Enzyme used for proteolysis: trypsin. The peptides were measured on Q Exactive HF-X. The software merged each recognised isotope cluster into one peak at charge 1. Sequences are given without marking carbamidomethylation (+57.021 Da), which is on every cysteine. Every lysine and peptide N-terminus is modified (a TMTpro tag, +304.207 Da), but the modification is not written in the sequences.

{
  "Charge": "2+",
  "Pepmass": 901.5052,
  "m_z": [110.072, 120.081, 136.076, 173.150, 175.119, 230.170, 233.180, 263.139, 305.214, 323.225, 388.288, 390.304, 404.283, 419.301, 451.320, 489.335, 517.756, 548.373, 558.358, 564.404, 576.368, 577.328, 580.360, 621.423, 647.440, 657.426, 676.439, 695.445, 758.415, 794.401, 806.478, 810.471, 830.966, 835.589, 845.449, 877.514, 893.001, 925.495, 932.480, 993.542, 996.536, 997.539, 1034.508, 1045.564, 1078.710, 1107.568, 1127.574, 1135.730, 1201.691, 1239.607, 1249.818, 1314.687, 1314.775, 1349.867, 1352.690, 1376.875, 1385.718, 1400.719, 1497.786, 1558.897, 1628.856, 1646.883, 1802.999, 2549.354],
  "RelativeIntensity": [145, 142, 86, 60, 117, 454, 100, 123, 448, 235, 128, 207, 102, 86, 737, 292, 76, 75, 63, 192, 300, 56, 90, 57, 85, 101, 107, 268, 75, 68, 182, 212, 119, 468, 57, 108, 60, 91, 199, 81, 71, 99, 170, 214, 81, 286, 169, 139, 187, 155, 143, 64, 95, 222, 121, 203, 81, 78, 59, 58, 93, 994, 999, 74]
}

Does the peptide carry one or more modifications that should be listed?
Negative.

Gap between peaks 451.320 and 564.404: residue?
The observed gap, 113.084, agrees with the residue mass of leucine or isoleucine (L/I), 113.084.

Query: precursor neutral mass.
1800.996 Da, the result of (m/z minus 1.00728) times 2.

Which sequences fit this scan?
1) LASVMADDMLK | confident

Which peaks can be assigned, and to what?
y1: 451.320
tag ion: 305.214
b3: 576.368
b2: 489.335
b8: 1107.568
y3: 695.445
y4: 810.471
a1: 390.304
y2: 564.404
b5: 806.478
y7: 1127.574
b6: 877.514
b4-H2O: 657.426
y5: 925.495
a3: 548.373
y6: 996.536
b3-H2O: 558.358
p-NH3(2+): 893.001

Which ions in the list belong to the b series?
b2, b3, b5, b6 and b8.

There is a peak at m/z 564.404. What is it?
m/z 564.404 is due to y2, that is, the last 2 residues (LK), charge 1+.

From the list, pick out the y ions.
y1, y2, y3, y4, y5, y6 and y7.

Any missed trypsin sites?
Zero missed sites.